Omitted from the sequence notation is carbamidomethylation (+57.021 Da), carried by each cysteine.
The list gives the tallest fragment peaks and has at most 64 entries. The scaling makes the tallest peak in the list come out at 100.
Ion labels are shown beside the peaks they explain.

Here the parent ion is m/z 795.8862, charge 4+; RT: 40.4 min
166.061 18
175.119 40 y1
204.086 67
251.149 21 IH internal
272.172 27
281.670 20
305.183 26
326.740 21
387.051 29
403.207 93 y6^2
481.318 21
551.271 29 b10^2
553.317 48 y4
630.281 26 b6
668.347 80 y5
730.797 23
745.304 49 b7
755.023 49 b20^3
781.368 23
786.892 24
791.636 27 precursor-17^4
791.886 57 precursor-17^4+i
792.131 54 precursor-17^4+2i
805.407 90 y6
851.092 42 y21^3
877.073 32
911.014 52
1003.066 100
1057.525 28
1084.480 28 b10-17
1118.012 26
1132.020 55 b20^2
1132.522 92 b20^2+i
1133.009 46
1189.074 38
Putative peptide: SAAREDDSIRPFKVETSDEEIHDLHQR (confidence 0.90)
Modified residues: none; Calculated mass: 3179.5232 Da; Error: -2.4 ppm; Intensity explained: 59%; Backbone bonds with an ion: 8 of 26

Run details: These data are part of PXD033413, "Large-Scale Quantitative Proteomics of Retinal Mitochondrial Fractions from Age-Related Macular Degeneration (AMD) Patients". The sample originates from Homo sapiens. Conditions of this sample: material: retinal pigment epithelium, organelle-enriched fraction; clinical group: early AMD (Minnesota Grading System stage 2). Digestion of the proteins employed trypsin. Instrument for these spectra: Orbitrap Fusion Lumos.